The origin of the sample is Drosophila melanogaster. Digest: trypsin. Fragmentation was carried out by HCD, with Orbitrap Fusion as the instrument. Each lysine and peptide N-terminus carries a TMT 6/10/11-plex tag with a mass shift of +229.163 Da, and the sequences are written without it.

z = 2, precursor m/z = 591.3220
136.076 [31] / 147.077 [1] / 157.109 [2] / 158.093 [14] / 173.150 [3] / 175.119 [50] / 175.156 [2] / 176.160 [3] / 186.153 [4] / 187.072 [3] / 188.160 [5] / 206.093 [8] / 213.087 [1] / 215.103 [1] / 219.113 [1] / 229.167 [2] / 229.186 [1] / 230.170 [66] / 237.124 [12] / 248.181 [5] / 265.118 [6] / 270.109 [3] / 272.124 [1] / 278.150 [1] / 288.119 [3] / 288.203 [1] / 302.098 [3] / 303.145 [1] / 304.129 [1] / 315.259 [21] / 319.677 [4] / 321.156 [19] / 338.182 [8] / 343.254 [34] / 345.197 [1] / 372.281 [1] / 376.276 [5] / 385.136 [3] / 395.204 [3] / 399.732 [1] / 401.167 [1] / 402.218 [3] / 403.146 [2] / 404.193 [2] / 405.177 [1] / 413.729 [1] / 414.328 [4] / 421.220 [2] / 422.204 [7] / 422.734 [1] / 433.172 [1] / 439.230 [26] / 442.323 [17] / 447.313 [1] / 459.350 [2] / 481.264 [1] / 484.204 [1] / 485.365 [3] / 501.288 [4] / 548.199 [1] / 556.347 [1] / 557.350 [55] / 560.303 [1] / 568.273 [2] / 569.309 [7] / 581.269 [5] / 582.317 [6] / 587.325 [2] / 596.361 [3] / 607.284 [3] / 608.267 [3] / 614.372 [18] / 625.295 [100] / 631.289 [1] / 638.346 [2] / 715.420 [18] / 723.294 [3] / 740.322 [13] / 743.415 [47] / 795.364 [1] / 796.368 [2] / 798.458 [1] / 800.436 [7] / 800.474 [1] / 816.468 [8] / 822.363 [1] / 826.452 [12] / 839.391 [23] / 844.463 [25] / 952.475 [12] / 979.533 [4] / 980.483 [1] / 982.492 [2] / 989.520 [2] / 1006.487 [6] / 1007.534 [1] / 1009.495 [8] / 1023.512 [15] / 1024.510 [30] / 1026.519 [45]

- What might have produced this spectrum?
  LVDGETYR
Probability correct: 0.99
Other possibilities: none found

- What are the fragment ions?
  Imm-Y 136.076; y1-H2O 157.109; y1-NH3 158.093; y1 175.119; int GE 187.072; int VD 215.103; cleaved tag 230.170; int TY-CO 237.124; int TY 265.118; int GET-H2O 270.109; int VDG 272.124; int GET 288.119; int DGE 302.098; a1 315.259; y2-NH3 321.156; y2 338.182; b1 343.254; int VDGE 401.167; int DGET 403.146; a2 414.328; y3-H2O 421.220; y3-NH3 422.204; y3 439.230; b2 442.323; b3 557.350; y4 568.273; prec-H2O 2+ 582.317; b4-H2O 596.361; y5-H2O 607.284; y5-NH3 608.267; b4 614.372; y5 625.295; a5 715.420; y6-NH3 723.294; y6 740.322; b5 743.415; a6 816.468; y7-NH3 822.363; b6-H2O 826.452; y7 839.391; b6 844.463; a7 979.533; b7-H2O 989.520; b7 1007.534

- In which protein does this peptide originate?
  DUF753 domain-containing protein (Dmel\CG13492, Q8MLU9), residues 816 to 823.

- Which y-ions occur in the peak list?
  y1, y2, y3, y4, y5, y6 and y7.

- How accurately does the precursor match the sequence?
  Expected m/z 591.3218; deviation +0.3 ppm.